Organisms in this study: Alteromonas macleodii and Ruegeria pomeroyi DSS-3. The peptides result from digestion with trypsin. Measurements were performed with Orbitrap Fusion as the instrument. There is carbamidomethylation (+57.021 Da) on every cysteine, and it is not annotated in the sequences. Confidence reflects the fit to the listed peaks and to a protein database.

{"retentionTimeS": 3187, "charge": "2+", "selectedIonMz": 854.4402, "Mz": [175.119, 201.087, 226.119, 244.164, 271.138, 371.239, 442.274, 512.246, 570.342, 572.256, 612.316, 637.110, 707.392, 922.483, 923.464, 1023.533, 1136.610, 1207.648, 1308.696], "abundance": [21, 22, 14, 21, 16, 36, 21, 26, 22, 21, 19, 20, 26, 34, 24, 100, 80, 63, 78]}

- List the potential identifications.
  EAAQTALTSGAHQAPVR
Confidence: 0.99

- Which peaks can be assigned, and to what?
  y10: 1023.533
y11: 1136.610
y13: 1308.696
y12: 1207.648
y3: 371.239
y9: 922.483
y6: 707.392
b2: 201.087
y5: 570.342
y4: 442.274
y1: 175.119
internal AAQ: 271.138

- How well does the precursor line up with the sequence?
  The error is -2.4 ppm relative to the theoretical m/z of 854.4423.

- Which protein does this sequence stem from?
  Thioredoxin domain protein, DsbA family (SPO1390, Q5LTM3, Ruegeria pomeroyi), residues 157 to 173.

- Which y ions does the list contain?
  y1, y3, y4, y5, y6, y9, y10, y11, y12 and y13.